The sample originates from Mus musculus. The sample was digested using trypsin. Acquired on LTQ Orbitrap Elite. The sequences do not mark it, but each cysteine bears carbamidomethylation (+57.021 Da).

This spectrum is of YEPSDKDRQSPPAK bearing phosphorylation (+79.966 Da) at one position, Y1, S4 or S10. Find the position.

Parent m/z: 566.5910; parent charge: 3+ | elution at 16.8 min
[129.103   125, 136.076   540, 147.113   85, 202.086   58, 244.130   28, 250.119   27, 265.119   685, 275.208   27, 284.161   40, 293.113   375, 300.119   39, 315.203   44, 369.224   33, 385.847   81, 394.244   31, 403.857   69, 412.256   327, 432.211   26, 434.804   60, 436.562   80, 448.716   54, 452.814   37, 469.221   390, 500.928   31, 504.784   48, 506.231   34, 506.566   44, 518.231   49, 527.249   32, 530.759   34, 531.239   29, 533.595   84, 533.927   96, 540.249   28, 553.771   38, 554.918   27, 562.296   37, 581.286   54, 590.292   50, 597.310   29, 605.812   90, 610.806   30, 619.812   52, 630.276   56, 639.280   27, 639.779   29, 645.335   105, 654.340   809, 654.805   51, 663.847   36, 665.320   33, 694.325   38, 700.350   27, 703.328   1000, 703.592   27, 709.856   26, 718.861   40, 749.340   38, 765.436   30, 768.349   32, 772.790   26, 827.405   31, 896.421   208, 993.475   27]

The site of modification is S10; the peptide is YEPSDKDRQS[Phospho]PPAK. There is a fit between y7^2 at 432.211 and y9^2 at 553.771 and S10, and none between y7^2 at 432.211 and y9^2 at 553.771 and S4. Compatible with b2 at 293.113, y11^2 at 654.805 and y12^2 at 703.328: S10. Not compatible: Y1.

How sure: 99%
Explained peaks: 129.103 is y1-H2O, 136.076 is immonium Y, 147.113 is y1, 244.130 is int(DK), 265.119 is a2, 293.113 is b2, 300.119 is int(PSD), 315.203 is y3, 394.244 is y4-H2O, 412.256 is y4, 432.211 is y7^2, 469.221 is y12^3, 504.784 is y9-H3PO4^2, 533.927 is p-H3PO4^3, 553.771 is y9^2, 562.296 is y10-H3PO4^2, 605.812 is y11-H3PO4^2, 654.340 is y12-H3PO4^2, 654.805 is y11^2, 694.325 is y12-H2O^2, 703.328 is y12^2, 718.861 is y13-H3PO4^2, 765.436 is y7-H3PO4